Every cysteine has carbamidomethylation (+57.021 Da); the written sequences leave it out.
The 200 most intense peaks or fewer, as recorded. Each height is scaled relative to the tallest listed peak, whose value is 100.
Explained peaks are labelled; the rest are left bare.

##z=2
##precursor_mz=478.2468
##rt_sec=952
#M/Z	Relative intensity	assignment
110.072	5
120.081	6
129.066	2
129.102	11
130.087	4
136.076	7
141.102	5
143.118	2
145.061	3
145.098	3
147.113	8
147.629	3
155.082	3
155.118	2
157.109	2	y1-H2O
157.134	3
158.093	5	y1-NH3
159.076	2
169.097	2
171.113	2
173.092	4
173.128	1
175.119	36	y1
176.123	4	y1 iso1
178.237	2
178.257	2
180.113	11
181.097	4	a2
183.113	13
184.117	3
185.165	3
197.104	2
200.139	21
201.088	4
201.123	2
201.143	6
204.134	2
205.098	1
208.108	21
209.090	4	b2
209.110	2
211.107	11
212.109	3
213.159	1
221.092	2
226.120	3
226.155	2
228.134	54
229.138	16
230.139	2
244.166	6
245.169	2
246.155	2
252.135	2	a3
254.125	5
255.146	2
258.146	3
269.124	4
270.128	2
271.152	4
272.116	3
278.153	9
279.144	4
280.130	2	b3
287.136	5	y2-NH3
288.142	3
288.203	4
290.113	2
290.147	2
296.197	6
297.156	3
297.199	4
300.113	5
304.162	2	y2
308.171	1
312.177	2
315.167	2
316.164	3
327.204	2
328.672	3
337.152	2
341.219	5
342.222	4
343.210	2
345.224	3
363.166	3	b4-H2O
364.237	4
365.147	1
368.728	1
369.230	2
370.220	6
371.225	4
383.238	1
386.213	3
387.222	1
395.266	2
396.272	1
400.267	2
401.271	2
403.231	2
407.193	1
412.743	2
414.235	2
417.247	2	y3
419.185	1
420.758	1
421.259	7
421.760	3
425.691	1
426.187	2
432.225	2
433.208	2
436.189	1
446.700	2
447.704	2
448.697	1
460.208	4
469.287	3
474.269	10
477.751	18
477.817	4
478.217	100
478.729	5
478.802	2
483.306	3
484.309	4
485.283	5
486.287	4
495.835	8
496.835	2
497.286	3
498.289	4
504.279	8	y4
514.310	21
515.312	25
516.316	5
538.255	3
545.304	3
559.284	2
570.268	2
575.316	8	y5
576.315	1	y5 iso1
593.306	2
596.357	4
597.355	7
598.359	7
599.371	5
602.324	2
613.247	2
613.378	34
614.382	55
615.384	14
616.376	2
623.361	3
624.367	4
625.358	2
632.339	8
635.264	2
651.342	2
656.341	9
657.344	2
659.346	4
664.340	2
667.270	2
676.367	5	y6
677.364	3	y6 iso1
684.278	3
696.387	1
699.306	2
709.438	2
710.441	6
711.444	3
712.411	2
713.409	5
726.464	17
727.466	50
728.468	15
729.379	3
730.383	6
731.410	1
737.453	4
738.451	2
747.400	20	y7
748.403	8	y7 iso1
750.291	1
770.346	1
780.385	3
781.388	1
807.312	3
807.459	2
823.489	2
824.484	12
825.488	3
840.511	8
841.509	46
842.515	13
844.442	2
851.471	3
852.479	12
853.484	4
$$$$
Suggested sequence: [Gln->pyro-Glu]-QPATASIER
Chance of being right: 90%
Modified residues: cyclisation to pyroglutamate on the N-terminus; Formula: C40H66N12O15; Calculated monoisotopic mass: 954.4771 Da; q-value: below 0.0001; Measured neutral mass: 954.479 Da
Likely co-fragmented peptide: INIVNRPK [z=2] - y1 147.113, b2 228.134, y2 244.166, b3 341.219, y3 400.267, y4 514.310, y5 613.378, y6 726.464, y7 840.511

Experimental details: Sampled organism(s): Moorella thermoacetica ATCC 39073. Sample conditions: strain: ATCC 39073. Peptides were generated by digestion with trypsin. Spectra were recorded on Orbitrap Fusion Lumos using HCD fragmentation.